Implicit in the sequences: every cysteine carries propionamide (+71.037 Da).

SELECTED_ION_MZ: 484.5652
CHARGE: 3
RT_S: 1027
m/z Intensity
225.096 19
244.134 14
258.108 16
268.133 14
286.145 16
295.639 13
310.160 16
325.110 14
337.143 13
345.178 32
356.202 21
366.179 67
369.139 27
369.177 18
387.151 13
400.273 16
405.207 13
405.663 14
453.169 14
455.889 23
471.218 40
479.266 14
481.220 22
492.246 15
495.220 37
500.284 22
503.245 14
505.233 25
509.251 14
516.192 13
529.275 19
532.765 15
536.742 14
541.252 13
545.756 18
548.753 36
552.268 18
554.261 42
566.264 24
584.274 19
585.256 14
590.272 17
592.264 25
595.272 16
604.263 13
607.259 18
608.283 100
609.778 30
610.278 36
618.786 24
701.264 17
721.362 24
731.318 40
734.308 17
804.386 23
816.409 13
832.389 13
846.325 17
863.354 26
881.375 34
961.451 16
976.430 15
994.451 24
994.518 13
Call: SKEEQELHDIHS (confidence 99%)
Chemical formula: C60H94N18O24 | Precursor error: +3.4 ppm | Intensity explained: 50% | Cleavages seen: 6 of 11 | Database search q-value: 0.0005 | Specificity: one end was not made by the enzyme | Order not fixed by the main ion series: S1-K2, E4-E6, I10-S12
Assignments: 225.096 -> y2-H2O, 295.639 -> y5-H2O++, 345.178 -> b3, 356.202 -> y3, 366.179 -> int(LHD), 387.151 -> int(EEQ), 471.218 -> y4, 479.266 -> int(LHDI), 481.220 -> y8-NH3++, 495.220 -> int(ELHD), 545.756 -> y9-NH3++, 548.753 -> b9++, 554.261 -> y9++, 584.274 -> b5-H2O, 585.256 -> b5-NH3, 590.272 -> y5-H2O, 608.283 -> y5, 609.778 -> y10-H2O++, 610.278 -> y10-NH3++, 618.786 -> y10++, 721.362 -> y6, 731.318 -> b6, 832.389 -> y7-H2O, 961.451 -> y8-NH3

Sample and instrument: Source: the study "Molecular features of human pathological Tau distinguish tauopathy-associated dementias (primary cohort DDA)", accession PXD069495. Organism of origin: Homo sapiens. Sample conditions: material: cerebral cortex; clinical group: Alzheimer disease; extract: sarkosyl-insoluble fraction. The digesting enzyme was trypsin. MS used: timsTOF Pro.